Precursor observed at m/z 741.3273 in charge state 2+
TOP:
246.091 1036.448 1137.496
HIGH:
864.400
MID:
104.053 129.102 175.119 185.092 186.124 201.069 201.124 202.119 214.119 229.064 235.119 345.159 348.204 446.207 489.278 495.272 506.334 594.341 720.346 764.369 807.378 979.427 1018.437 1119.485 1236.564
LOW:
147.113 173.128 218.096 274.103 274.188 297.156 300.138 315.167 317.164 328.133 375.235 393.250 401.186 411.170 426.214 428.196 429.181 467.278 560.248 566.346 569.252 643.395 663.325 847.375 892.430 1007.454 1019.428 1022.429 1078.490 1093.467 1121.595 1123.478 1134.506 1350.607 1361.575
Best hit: MNVTGDGSGC[+71.0371]NTVR
How sure: probable
PTMs: propionamide on C10 | Molecular formula: C56H96N20O23S2 | Theoretical neutral mass: 1480.6399 Da | Precursor error: +0.1 ppm | Matched intensity: 80% | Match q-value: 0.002 | Order not shown by the fragments: none
Marked peaks: 104.053 = imm(M); 173.128 = internal VT-CO; 175.119 = y1; 186.124 = internal NV-CO; 201.124 = internal VT; 214.119 = internal NV; 218.096 = a2; 229.064 = b2-NH3; 246.091 = b2; 274.103 = internal TGD; 274.188 = y2; 297.156 = internal NVT-H2O; 315.167 = internal NVT; 317.164 = a3; 328.133 = b3-NH3; 345.159 = b3; 375.235 = y3; 428.196 = b4-H2O; 429.181 = b4-NH3; 446.207 = b4; 489.278 = y4; 560.248 = y11-H2O++; 569.252 = y11++; 663.325 = y5; 720.346 = y6; 807.378 = y7; 847.375 = y8-NH3; 864.400 = y8; 979.427 = y9; 1018.437 = y10-H2O; 1019.428 = y10-NH3; 1036.448 = y10; 1119.485 = y11-H2O; 1137.496 = y11; 1236.564 = y12; 1350.607 = y13

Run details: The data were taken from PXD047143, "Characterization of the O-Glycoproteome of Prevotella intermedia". Sampled organism(s): Prevotella intermedia ATCC 25611 = DSM 20706. Proteins were proteolysed with trypsin. Spectrometer: Orbitrap Fusion Lumos.